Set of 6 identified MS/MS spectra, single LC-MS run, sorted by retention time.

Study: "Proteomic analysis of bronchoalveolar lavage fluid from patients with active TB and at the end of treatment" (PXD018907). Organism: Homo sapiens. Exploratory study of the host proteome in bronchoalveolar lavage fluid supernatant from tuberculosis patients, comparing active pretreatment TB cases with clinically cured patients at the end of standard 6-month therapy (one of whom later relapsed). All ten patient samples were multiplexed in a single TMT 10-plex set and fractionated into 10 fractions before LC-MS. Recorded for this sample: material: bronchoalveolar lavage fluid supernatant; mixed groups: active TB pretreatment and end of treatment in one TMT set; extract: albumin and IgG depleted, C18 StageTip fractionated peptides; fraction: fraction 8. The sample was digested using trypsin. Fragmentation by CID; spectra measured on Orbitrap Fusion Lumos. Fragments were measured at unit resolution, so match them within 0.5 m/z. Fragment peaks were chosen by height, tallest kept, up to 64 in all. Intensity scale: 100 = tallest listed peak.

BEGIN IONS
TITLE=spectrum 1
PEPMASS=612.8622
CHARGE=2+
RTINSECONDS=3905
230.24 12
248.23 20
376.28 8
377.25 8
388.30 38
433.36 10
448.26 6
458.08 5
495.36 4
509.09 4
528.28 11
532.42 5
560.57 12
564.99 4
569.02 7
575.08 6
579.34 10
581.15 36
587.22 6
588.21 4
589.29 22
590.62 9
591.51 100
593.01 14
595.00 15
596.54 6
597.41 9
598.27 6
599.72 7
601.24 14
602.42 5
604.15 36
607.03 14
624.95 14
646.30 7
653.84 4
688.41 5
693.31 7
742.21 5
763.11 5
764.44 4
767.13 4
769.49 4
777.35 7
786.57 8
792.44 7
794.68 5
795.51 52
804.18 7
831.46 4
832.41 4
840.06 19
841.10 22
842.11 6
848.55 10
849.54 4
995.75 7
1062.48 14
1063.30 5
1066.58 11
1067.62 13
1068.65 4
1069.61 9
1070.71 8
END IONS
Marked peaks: 376.28 [y1] | 433.36 [y2] | 448.26 [b2] | 532.42 [y3] | 579.34 [b3] | 604.15 [precursor-H2O^2+] | 693.31 [b4] | 764.44 [a5] | 777.35 [y5] | 792.44 [b5] | 832.41 [b6-NH3] | 848.55 [y6]
Proposed peptides:
1) (tmt)-FAMNVGK(tmt) (very likely)
Molecular formula: C50[13C]8H95N11[15N]2O13S
Intensity explained: 15%
Species: Homo sapiens
Observed mass: 1223.710 Da

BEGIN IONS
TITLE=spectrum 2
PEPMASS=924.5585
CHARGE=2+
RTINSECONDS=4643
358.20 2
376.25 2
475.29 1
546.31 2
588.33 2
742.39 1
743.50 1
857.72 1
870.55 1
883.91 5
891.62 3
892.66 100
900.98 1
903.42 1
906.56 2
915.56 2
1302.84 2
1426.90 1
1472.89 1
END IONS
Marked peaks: 376.25 [y1] | 475.29 [y2] | 546.31 [b3] | 588.33 [y3] | 742.39 [b5]
Proposed peptides:
1) (tmt)-QTSPVSAM(ox)LVLVK(tmt) picked at isotope +1 (very likely)
Molecular formula: C77[13C]8H149N17[15N]2O23S
Intensity explained: 6%
Species: Homo sapiens
Observed mass: 1847.102 Da (M+1 peak)

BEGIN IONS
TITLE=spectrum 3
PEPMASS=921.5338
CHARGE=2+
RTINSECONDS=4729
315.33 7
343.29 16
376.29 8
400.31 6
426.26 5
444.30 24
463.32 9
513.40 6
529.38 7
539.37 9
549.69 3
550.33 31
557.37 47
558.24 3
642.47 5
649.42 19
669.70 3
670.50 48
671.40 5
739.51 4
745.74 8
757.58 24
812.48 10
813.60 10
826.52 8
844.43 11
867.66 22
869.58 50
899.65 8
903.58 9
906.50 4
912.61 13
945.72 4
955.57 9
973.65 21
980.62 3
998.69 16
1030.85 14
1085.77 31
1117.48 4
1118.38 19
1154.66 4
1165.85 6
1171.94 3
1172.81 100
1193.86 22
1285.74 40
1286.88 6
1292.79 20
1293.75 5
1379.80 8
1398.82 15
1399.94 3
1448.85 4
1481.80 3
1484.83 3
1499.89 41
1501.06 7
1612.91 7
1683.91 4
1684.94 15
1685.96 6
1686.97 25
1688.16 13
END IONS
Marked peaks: 315.33 [a1] | 343.29 [b1] | 376.29 [y1] | 444.30 [b2] | 463.32 [y2] | 529.38 [a3] | 539.37 [b3-H2O] | 550.33 [y3] | 557.37 [b3] | 558.24 [b3 isotope] | 642.47 [a4] | 649.42 [y4] | 670.50 [b4] | 671.40 [b4 isotope] | 739.51 [b5-H2O] | 757.58 [b5] | 812.48 [y5] | 826.52 [b6-H2O] | 869.58 [y6] | 912.61 [precursor-H2O^2+] | 945.72 [a7] | 955.57 [b7-H2O] | 973.65 [b7] | 980.62 [y7-H2O] | 998.69 [y7] | 1085.77 [y8] | 1154.66 [y9-H2O] | 1172.81 [y9] | 1193.86 [b9] | 1285.74 [y10] | 1286.88 [y10 isotope] | 1292.79 [b10] | 1293.75 [b10 isotope] | 1379.80 [b11] | 1398.82 [y11] | 1399.94 [y11 isotope] | 1448.85 [b12-H2O] | 1481.80 [y12-H2O] | 1499.89 [y12] | 1501.06 [y12 isotope]
Proposed peptides:
1) (tmt)-ITLISSEGYVSSK(tmt) (near certain)
Molecular formula: C77[13C]8H142N16[15N]2O26
Intensity explained: 77%
Species: Homo sapiens
Observed mass: 1841.053 Da

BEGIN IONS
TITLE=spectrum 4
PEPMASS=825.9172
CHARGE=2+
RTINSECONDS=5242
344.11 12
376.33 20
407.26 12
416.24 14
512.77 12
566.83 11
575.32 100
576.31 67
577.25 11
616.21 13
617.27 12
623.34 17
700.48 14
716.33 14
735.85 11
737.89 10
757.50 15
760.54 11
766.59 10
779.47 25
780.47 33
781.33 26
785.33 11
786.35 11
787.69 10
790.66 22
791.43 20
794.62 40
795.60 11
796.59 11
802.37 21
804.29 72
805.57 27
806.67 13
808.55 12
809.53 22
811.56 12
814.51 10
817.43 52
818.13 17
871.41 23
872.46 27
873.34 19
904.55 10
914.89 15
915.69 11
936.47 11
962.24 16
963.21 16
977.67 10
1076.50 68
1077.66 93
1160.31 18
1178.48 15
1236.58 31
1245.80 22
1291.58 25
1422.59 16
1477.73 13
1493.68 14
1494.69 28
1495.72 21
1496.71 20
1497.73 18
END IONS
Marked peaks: 344.11 [y2-NH3] | 416.24 [b1] | 575.32 [y4] | 790.66 [b4] | 904.55 [b5] | 1076.50 [b7]
Proposed peptides:
1) (tmt)-WC(cam)LTNGDTLWR (near certain)
Molecular formula: C71[13C]4H112N19[15N]O20S
Intensity explained: 16%
Species: Homo sapiens
Observed mass: 1649.820 Da

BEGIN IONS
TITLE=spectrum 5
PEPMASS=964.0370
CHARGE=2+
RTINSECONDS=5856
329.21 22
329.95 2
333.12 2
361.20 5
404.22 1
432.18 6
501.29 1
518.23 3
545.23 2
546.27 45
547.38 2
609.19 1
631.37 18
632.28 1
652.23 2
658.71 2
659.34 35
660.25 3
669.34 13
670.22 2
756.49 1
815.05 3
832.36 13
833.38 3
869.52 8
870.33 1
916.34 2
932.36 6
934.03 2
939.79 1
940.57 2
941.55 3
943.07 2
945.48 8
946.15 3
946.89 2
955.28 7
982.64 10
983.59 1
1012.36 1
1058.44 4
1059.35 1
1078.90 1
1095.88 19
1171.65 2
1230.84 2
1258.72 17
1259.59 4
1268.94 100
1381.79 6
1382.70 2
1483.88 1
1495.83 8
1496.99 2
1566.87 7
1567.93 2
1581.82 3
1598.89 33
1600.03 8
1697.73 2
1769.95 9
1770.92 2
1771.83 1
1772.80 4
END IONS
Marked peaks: 329.21 [y3] | 333.12 [a1] | 361.20 [b1] | 404.22 [a2] | 432.18 [b2] | 518.23 [a3] | 546.27 [b3] | 547.38 [b3 isotope] | 631.37 [a4] | 652.23 [y6-NH3] | 659.34 [b4] | 660.25 [b4 isotope] | 669.34 [y6] | 670.22 [y6 isotope] | 832.36 [y7] | 833.38 [y7 isotope] | 869.52 [b6] | 870.33 [b6 isotope] | 945.48 [y8] | 955.28 [precursor-H2O^2+] | 982.64 [b7] | 983.59 [b7 isotope] | 1058.44 [y9] | 1059.35 [y9 isotope] | 1095.88 [b8] | 1171.65 [y10] | 1230.84 [a9] | 1258.72 [b9] | 1259.59 [b9 isotope] | 1268.94 [y11] | 1381.79 [y12] | 1382.70 [y12 isotope] | 1483.88 [b11] | 1495.83 [y13] | 1496.99 [y13 isotope] | 1566.87 [y14] | 1567.93 [y14 isotope] | 1581.82 [b12-NH3] | 1598.89 [b12] | 1600.03 [b12 isotope]
Proposed peptides:
1) (tmt)-MANIPLLLYPQDGPR (near certain)
Molecular formula: C85[13C]4H144N21[15N]O23S
Intensity explained: 89%
Species: Homo sapiens
Observed mass: 1926.059 Da

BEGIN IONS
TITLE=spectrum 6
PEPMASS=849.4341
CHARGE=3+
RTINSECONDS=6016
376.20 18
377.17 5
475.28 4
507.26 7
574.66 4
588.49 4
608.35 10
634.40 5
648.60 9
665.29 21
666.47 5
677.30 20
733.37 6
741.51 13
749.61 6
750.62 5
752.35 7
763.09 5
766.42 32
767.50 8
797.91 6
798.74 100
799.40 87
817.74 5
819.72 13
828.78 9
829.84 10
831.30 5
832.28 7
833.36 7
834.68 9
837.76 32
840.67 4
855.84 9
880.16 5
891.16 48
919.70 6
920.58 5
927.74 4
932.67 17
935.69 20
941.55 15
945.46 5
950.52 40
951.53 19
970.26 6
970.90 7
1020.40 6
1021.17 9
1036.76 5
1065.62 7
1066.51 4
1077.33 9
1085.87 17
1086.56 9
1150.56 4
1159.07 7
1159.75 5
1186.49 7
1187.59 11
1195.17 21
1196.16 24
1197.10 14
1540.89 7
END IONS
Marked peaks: 376.20 [y1] | 507.26 [y2] | 574.66 [b7^2+] | 608.35 [y3] | 648.60 [b8^2+] | 665.29 [y4] | 666.47 [y4 isotope] | 677.30 [b4] | 741.51 [b9^2+] | 766.42 [y5] | 767.50 [y5 isotope] | 798.74 [b10^2+] | 855.84 [b11^2+] | 891.16 [b12^2+] | 932.67 [b13-H2O^2+] | 935.69 [y13^2+] | 941.55 [b13^2+] | 945.46 [b6-NH3] | 950.52 [y7] | 951.53 [y7 isotope] | 1020.40 [b15^2+] | 1065.62 [y8] | 1066.51 [y8 isotope] | 1085.87 [b16^2+ or y16^2+]
Proposed peptides:
1) (tmt)-FQGDREWFWDLATGTMK(tmt) (near certain)
Molecular formula: C112[13C]8H174N26[15N]2O31S
Intensity explained: 53%
Species: Homo sapiens
Observed mass: 2545.280 Da